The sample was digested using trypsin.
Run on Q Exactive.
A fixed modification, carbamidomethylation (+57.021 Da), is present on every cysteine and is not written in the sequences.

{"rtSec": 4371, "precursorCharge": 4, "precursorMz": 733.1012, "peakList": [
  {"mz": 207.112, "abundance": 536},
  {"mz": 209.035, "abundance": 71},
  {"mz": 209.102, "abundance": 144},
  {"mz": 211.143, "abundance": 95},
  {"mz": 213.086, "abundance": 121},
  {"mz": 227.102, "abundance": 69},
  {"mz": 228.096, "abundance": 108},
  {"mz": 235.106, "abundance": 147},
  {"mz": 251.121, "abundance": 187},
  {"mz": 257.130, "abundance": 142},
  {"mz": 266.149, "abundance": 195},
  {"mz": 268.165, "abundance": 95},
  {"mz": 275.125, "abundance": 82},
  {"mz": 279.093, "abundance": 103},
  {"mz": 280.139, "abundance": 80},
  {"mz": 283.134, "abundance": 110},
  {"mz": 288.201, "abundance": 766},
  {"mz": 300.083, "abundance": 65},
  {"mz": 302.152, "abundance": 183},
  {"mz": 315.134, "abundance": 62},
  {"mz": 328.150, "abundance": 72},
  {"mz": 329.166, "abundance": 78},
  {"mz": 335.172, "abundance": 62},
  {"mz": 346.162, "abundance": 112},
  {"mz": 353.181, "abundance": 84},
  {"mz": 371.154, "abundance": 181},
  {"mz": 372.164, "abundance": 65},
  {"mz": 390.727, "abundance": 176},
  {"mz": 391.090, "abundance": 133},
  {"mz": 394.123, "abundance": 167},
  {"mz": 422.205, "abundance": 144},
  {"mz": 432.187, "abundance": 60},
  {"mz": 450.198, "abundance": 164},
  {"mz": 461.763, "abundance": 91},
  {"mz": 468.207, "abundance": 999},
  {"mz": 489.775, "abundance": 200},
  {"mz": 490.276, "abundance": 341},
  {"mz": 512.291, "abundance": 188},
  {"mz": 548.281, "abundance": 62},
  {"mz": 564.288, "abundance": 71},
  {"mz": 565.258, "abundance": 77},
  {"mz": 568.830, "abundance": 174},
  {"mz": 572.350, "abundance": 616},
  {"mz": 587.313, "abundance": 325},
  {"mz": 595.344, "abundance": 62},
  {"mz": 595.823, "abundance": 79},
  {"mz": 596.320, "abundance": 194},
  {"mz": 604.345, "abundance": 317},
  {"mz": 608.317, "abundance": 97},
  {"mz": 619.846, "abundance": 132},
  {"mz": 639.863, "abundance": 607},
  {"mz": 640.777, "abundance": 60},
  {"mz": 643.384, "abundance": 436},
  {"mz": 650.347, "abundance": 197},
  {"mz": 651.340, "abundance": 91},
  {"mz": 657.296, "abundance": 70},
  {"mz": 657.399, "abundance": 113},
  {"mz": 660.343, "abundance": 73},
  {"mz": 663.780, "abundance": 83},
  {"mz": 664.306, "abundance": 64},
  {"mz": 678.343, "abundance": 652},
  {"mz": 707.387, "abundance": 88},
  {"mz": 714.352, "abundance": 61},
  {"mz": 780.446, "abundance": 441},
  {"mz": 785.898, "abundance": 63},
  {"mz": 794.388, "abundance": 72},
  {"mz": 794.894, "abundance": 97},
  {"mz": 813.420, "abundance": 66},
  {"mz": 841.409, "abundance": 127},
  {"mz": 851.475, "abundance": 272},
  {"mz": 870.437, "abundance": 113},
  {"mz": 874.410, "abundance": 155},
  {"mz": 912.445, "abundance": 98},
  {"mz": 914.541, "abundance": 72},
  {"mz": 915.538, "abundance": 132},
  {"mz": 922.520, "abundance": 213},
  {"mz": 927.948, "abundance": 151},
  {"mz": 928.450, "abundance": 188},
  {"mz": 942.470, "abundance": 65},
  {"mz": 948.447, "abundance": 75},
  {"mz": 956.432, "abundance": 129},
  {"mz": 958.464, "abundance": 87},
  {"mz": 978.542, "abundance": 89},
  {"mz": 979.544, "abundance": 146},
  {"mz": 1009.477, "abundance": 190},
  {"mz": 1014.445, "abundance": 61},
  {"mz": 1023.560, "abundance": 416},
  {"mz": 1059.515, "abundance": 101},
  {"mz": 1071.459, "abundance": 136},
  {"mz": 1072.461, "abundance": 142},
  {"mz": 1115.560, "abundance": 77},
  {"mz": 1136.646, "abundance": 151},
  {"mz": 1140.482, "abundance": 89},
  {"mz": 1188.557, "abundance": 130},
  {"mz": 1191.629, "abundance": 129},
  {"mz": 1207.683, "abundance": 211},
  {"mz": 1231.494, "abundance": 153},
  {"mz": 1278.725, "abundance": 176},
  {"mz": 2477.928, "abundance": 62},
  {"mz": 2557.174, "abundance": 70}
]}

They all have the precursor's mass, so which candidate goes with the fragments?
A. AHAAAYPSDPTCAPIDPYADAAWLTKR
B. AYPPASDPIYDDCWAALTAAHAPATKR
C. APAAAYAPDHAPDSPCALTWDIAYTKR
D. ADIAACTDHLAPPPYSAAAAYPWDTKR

Answer: B

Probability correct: 99%
Assignments: 572.350 = y5, 643.384 = y6, 780.446 = y7, 390.727 = y7(2+), 851.475 = y8, 922.520 = y9, 461.763 = y9(2+), 1023.560 = y10, 512.291 = y10(2+), 1136.646 = y11, 568.830 = y11(2+), 1207.683 = y12, 604.345 = y12(2+), 1278.725 = y13, 639.863 = y13(2+), 870.437 = y16(2+), 927.948 = y17(2+), 1009.477 = y18(2+), 235.106 = b2, 912.445 = b9, 595.344 = y12-H2O(2+), 207.112 = a2, 266.149 = int. PPA, 280.139 = int. AAH, 353.181 = int. PPAS, 371.154 = int. PASD, 391.090 = int. DDC, 394.123 = int. YDD, 468.207 = int. PPASD, 565.258 = int. PPASDP, 928.450 = y17(2+) M+1